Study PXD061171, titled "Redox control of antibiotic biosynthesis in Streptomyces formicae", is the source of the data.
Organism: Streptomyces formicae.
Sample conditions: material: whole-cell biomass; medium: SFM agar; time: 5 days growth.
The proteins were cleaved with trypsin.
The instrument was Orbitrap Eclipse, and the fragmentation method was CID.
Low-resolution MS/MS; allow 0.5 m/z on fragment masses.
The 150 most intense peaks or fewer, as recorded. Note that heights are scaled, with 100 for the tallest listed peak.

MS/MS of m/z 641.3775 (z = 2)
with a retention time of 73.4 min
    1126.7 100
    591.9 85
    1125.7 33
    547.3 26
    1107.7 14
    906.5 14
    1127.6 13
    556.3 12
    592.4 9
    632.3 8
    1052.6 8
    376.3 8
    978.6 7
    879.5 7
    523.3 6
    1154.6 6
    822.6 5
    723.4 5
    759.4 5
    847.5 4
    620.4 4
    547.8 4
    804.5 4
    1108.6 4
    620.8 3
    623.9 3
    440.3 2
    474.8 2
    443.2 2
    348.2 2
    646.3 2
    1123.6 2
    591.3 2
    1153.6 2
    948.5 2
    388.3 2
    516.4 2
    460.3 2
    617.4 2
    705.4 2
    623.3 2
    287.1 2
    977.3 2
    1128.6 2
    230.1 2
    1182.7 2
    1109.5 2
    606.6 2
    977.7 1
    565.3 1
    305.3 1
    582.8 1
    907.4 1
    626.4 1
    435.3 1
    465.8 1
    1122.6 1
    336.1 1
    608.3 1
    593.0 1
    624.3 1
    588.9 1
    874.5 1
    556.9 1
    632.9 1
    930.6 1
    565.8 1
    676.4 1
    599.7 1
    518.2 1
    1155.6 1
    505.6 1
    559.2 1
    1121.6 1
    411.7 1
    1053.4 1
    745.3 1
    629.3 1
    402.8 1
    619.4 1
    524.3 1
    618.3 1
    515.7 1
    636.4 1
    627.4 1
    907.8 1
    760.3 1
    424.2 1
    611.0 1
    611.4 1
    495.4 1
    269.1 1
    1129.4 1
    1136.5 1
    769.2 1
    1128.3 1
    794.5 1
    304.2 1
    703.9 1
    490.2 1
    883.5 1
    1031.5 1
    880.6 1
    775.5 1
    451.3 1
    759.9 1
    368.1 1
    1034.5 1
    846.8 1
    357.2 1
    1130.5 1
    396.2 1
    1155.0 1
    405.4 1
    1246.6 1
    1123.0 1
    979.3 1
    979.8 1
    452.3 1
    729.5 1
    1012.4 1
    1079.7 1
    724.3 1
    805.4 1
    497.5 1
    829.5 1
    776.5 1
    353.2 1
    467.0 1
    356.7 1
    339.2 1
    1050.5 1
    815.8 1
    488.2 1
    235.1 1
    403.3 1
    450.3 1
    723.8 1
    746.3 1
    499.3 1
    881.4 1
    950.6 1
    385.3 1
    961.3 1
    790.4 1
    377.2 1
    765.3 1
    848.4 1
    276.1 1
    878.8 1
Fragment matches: 348.2: a1; 376.3: b1; 377.2: b1 13C; 443.2: y4-NH3; 523.3: b2; 524.3: b2 13C; 632.3: precursor-H2O(2+); 646.3: y6; 723.4: b4; 759.4: y7; 804.5: b5-H2O; 805.4: b5-H2O 13C; 822.6: b5; 879.5: b6; 880.6: b6 13C; 906.5: y8; 907.4: y8 13C; 978.6: b7; 1107.7: b8; 1108.6: b8 13C
Call: [+304.2071]-AFLSVGVER
Probability correct: 99%
Molecular formula: C52[13C]7H97N13[15N]2O16
Precursor mass error: -0.7 ppm
Matched intensity: 19%
Backbone bonds with an ion: 8 of 8